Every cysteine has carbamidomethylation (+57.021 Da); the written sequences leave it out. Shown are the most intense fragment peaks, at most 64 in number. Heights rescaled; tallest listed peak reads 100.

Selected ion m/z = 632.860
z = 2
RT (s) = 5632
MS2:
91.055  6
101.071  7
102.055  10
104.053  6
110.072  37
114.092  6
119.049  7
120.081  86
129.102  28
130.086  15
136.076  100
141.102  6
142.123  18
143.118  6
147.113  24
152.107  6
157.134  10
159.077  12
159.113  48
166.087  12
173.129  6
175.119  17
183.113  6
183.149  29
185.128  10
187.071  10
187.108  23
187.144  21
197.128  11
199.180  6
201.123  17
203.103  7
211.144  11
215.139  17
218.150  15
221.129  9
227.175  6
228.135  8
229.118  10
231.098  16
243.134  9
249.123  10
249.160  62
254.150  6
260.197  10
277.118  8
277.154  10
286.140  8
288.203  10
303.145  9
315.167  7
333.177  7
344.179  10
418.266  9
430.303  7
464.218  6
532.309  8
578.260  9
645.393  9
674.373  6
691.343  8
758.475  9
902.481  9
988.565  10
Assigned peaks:
147.113: y1
218.150: y2
418.266: y4
532.309: y5
645.393: y6
758.475: y7
988.565: y9
277.154: b2
129.102: y1-18
130.086: y1-17
201.123: y2-17
249.160: a2
315.167: int. LNS
344.179: int. ITE
102.055: imm(E)
136.076: imm(Y)
Leading candidate: YITELLNSLAK
Confidence: 99%
Alternatives: -
Formula: C58H97N13O18
Calculated mass: 1263.7075 Da
Explained intensity: 36%
Backbone bonds with an ion: 7 of 10
Neutral mass: 1263.705 Da
Looks chimeric with: SVEFLLNMDAK (2+, m/z 633.82): b2 187.108, y3 333.177, y4 464.218, y5 578.260, y6 691.343

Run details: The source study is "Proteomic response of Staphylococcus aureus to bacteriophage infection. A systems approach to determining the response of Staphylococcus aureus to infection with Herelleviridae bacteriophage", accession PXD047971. The sample comes from Staphylococcus aureus. Recorded for this sample: strain: SA191REV (sequence type 239); material: cells; medium: LB. Digestion protease: trypsin. Measurements were performed with Q Exactive HF as the instrument.